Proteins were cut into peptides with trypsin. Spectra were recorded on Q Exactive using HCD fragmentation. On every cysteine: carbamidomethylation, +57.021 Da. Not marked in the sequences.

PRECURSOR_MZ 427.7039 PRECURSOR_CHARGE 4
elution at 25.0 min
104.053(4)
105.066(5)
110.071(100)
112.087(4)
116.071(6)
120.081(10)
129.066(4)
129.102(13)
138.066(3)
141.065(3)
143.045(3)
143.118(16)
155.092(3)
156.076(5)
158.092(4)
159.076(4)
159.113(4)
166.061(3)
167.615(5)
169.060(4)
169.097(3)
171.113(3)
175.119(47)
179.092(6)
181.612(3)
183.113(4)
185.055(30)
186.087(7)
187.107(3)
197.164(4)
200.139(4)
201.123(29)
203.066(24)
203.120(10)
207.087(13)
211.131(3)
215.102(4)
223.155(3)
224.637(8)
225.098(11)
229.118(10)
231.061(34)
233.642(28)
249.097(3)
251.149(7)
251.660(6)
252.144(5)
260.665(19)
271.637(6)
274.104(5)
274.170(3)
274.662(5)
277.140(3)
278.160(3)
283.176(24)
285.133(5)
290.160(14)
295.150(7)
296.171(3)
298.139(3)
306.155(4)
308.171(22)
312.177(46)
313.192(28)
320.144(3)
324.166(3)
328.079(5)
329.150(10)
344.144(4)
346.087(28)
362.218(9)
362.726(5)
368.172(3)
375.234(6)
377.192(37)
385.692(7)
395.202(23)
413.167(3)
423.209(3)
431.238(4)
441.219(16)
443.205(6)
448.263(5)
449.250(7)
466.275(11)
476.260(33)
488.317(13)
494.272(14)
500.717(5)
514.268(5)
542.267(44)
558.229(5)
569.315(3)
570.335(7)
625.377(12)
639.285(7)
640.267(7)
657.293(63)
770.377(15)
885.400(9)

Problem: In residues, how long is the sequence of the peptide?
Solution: 15 residues long.

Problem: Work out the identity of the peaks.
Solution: {"110.071": "immonium H", "112.087": "immonium R-17", "143.118": "a2", "158.092": "y1-17", "159.113": "internal SV-28", "169.097": "internal SV-18", "171.113": "b2", "175.119": "y1", "187.107": "internal SV", "201.123": "internal DL-28", "203.066": "internal DD-28", "207.087": "internal HS-18", "215.102": "internal VD", "223.155": "internal LH-28", "225.098": "internal HS", "229.118": "internal DL", "231.061": "internal DD", "251.149": "internal LH", "271.637": "y4^2", "290.160": "b3-18", "295.150": "y2-17", "306.155": "internal HSV-18", "308.171": "b3", "312.177": "y2", "320.144": "y5-18^2", "324.166": "internal HSV", "329.150": "y5^2", "344.144": "internal DDL", "346.087": "internal DDD", "377.192": "b4-18", "385.692": "y6^2", "395.202": "b4", "423.209": "y3-18", "441.219": "y3", "443.205": "y7^2", "466.275": "a5", "476.260": "b5-18", "494.272": "b5", "500.717": "y8^2", "542.267": "y4", "558.229": "y9^2", "639.285": "y5-18", "640.267": "y5-17", "657.293": "y5", "770.377": "y6", "885.400": "y7"}

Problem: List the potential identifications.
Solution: GLHSVVDDDLDTEHR - very high

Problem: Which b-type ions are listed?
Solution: b2, b3, b4 and b5.

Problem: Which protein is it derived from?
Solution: Extracellular serine/threonine protein kinase FAM20C (FAM20C, Q8IXL6), residues 565 to 579.

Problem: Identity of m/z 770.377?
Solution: The ion y6 gives the peak at m/z 770.377; it corresponds to the last 6 residues (LDTEHR), charge 1+.